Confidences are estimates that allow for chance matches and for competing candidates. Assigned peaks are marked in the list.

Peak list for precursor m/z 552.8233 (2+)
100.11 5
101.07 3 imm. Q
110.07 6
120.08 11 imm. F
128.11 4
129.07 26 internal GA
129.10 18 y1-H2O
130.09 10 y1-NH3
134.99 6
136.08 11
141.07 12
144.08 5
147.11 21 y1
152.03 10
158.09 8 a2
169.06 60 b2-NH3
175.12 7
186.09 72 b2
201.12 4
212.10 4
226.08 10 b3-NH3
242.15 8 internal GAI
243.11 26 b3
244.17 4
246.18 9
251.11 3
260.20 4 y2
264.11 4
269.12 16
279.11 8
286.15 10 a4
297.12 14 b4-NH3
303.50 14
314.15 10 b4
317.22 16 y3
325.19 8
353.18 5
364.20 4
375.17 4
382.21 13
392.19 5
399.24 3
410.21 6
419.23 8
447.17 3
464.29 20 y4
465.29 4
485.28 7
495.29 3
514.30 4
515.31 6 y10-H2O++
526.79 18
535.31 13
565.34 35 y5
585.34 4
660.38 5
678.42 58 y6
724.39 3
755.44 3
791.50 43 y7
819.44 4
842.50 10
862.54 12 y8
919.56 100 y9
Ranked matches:
1. GQGAILTFGIK (prob. 0.99)
Calculated monoisotopic mass: 1103.6339 Da; Share of listed intensity explained: 69%; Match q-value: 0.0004; From protein: Homocysteine synthase (KB449_21880, A0ABT6TLA0); Neutral mass: 1103.632 Da; Order not shown by the fragments: G1-Q2

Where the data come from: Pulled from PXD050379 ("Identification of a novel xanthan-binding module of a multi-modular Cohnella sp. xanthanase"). The specimen is from Cohnella sp. Recorded for this sample: strain: 56 VKM B-36720; genome: JAZDQE000000000; material: culture supernatant (secretome); extract: in-gel tryptic digest. Protein cleavage by trypsin. Peptides were fragmented with HCD and the spectra were recorded on Q Exactive HF.